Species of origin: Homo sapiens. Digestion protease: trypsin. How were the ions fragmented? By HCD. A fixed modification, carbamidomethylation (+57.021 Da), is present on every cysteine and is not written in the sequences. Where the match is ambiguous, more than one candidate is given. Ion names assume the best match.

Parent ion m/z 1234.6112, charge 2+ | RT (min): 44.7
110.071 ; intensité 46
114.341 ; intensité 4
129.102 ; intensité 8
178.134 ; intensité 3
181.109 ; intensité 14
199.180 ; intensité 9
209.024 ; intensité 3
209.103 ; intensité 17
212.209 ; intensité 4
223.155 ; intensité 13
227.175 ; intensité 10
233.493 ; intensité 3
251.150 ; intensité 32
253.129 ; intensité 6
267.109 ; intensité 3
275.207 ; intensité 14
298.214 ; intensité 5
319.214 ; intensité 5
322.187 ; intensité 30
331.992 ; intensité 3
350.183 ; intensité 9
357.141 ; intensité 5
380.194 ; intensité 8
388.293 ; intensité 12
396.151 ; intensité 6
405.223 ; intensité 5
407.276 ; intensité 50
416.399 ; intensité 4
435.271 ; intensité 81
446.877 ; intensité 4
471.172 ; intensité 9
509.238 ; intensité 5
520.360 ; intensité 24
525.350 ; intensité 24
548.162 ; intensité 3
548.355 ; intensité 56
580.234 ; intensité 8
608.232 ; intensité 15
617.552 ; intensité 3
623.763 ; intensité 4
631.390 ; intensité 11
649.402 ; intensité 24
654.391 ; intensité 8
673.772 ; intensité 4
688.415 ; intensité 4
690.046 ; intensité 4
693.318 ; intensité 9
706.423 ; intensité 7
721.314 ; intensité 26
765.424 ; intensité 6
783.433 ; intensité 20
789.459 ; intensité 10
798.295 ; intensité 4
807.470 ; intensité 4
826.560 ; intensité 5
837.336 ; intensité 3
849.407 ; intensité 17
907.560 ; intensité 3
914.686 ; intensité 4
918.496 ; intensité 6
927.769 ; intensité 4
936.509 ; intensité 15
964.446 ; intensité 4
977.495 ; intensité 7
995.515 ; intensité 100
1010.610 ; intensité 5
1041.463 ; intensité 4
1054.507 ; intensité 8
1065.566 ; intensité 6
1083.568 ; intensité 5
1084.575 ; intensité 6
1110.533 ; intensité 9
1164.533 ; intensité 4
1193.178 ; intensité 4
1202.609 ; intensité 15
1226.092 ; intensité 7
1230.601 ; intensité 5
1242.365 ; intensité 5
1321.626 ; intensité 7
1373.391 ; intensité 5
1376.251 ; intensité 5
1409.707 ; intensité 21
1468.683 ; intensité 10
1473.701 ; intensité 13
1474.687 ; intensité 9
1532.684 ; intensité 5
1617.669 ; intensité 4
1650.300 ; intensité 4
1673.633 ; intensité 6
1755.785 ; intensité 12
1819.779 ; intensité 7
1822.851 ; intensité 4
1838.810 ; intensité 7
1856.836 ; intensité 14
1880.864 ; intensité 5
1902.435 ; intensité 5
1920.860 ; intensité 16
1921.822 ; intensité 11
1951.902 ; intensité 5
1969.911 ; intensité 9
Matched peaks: {"275.207": "y2 +KK", "388.293": "y3 +L", "525.350": "y4 +H", "654.391": "y5 +E", "783.433": "y6 +E", "995.515": "y8 +PD", "1110.533": "y9 +D", "693.318": "y11^2 +M(ox)Q", "1920.860": "y16", "227.175": "b2 +IL", "298.214": "b3 +A", "435.271": "b4 +H", "548.355": "b5 +L", "649.402": "b6 +T", "706.423": "b7 +G", "807.470": "b8 +T", "936.509": "b9 +E", "1473.701": "b13", "129.102": "y1-H2O", "765.424": "y6-H2O", "977.495": "y8-H2O", "631.390": "b6-H2O", "688.415": "b7-H2O", "789.459": "b8-H2O", "918.496": "b9-H2O", "1065.566": "b10-H2O", "1409.707": "b13-CH4SO", "199.180": "a2", "407.276": "a4", "520.360": "a5", "1202.609": "prec-CH4SO^2", "1226.092": "prec-NH3^2", "181.109": "int AH-CO", "209.103": "int AH", "223.155": "int HL-CO", "251.150": "int HL", "267.109": "int EH", "322.187": "int LAH", "380.194": "int EHL", "396.151": "int EEH", "471.172": "int PDEE", "509.238": "int EEHL", "608.232": "int PDEEH", "721.314": "int PDEEHL", "110.071": "imm H"}
First choice: ILAHLTGTEFM(ox)QDPDEEHLKK
How sure: very high, 99%
Theoretical neutral mass: 2467.2053 Da
Share of listed intensity explained: 73%
Bond coverage: 16 of 20
Order not fixed by the main ion series: M11-Q12, P14-D15